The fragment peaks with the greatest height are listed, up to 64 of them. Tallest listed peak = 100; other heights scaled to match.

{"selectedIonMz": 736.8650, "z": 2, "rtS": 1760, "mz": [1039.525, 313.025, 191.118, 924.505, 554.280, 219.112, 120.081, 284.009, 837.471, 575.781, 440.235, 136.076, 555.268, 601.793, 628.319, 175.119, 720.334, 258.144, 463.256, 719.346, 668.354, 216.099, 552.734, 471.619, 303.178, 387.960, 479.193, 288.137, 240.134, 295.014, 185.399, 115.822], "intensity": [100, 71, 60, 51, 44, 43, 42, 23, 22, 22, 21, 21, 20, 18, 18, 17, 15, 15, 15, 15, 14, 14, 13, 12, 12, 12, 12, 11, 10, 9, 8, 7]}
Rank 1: AFSQN[Deamidated]SGLINHQR, 99%
Bonds covered: 8 of 12
Taxon: Homo sapiens
Residues the ladder does not order: A1-F2, S3-Q4, G7-I9
Fragment ions:
m/z 1039.525: y9+
m/z 191.118: a2+
m/z 924.505: y8+
m/z 554.280: y4+
m/z 219.112: b2+
m/z 120.081: imm. F
m/z 837.471: y7+
m/z 575.781: y10-NH3++
m/z 440.235: y3+
m/z 175.119: y1+
m/z 258.144: int SGL
m/z 216.099: int SQ
m/z 303.178: y2+
m/z 288.137: b3-H2O+
m/z 240.134: int SGL-H2O

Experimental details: The sample is from Homo sapiens. The protease used was trypsin. The peptide ions were fragmented by HCD.